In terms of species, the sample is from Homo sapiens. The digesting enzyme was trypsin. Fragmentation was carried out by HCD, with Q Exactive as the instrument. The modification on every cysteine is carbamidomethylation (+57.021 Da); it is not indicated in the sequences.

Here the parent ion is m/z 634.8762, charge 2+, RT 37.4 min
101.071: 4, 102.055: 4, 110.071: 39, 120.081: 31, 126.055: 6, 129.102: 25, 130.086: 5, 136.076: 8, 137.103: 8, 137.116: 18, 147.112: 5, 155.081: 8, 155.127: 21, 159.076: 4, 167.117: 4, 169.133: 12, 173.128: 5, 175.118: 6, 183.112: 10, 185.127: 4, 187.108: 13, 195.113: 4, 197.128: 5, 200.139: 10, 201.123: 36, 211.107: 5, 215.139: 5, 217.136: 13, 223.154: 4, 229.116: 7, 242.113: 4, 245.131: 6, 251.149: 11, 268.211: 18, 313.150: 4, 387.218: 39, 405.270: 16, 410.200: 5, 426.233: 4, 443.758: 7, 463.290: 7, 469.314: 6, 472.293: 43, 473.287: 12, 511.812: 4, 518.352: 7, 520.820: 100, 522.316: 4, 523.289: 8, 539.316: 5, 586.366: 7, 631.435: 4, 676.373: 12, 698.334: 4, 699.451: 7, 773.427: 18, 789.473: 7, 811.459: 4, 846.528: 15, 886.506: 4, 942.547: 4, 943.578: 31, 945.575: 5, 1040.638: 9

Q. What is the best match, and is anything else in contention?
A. EVPPGSAIIHIK[Label:13C(6)15N(2)]
Estimated probability: 99%

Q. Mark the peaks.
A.
m/z 102.055: a1
m/z 110.071: immonium H
m/z 137.116: y1-H2O
m/z 155.081: internal PG
m/z 155.127: y1
m/z 159.076: internal SA
m/z 167.117: internal PP-CO
m/z 169.133: internal VP-CO
m/z 185.127: internal AI
m/z 195.113: internal PP
m/z 197.128: internal VP
m/z 201.123: a2
m/z 211.107: b2-H2O
m/z 223.154: internal IH-CO
m/z 229.116: b2
m/z 242.113: internal PGS
m/z 251.149: internal IH
m/z 268.211: y2
m/z 313.150: internal PGSA
m/z 405.270: y3
m/z 410.200: internal PPGSA
m/z 426.233: internal PGSAI
m/z 463.290: y9-H2O^2+
m/z 472.293: y9^2+
m/z 511.812: y10-H2O^2+
m/z 518.352: y4
m/z 520.820: y10^2+
m/z 523.289: internal PPGSAI
m/z 539.316: internal PGSAII
m/z 631.435: y5
m/z 846.528: y8
m/z 943.578: y9
m/z 1040.638: y10